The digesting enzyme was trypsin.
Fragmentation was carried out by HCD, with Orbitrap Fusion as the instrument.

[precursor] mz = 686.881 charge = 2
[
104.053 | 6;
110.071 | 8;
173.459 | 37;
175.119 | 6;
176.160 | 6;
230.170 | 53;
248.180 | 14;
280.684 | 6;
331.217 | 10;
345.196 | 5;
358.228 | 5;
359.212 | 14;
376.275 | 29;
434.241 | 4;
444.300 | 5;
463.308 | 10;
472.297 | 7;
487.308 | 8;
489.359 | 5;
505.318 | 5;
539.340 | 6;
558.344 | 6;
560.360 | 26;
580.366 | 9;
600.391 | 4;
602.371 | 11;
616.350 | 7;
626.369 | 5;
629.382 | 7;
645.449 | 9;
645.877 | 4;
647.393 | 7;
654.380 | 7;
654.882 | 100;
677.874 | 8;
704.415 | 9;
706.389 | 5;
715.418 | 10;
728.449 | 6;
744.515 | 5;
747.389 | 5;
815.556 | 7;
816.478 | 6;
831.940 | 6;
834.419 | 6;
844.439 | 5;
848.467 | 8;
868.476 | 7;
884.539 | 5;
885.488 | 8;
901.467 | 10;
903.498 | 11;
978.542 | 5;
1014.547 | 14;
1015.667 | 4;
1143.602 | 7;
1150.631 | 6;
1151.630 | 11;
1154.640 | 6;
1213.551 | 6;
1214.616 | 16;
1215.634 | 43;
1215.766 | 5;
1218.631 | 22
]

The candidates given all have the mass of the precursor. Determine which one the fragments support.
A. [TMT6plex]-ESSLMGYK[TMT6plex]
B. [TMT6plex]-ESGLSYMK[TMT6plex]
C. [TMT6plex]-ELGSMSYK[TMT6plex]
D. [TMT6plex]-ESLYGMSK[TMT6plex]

C, peptide [TMT6plex]-ELGSMSYK[TMT6plex].

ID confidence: 0.99
Explained peaks:
376.28 y_1
539.34 y_2
626.37 y_3
844.44 y_5
901.47 y_6
1014.55 y_7
359.21 b_1
472.30 b_2
616.35 b_4
747.39 b_5
834.42 b_6
331.22 a_1
444.30 a_2
677.87 p-H2O^2
104.05 imm(M)
230.17 cleaved tag